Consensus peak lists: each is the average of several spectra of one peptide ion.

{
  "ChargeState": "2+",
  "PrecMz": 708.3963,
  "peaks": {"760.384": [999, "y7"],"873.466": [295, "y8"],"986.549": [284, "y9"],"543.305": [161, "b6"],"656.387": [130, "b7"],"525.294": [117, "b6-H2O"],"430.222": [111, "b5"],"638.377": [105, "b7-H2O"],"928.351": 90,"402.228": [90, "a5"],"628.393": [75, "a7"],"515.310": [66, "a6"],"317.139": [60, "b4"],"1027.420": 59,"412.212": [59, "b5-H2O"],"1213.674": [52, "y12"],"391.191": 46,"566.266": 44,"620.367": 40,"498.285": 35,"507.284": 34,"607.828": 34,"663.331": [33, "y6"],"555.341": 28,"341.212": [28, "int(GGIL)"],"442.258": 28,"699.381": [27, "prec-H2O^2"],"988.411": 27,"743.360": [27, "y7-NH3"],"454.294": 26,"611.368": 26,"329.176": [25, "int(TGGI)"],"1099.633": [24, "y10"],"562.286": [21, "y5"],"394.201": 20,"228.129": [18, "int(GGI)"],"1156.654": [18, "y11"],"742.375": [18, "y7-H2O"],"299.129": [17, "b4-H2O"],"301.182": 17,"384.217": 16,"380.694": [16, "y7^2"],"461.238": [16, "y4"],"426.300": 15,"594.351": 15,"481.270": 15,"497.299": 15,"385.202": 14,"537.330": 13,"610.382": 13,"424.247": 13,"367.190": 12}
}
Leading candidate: TTGGILLPTTAQSR (prob. 0.99)
Modifications: none
Formula: C60H106N18O21
Theoretical neutral mass: 1414.7780 Da
Bonds covered: 9 of 13
Order not shown by the fragments: A11-R14

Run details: Sample: Zea mays. The fragmentation method was CID.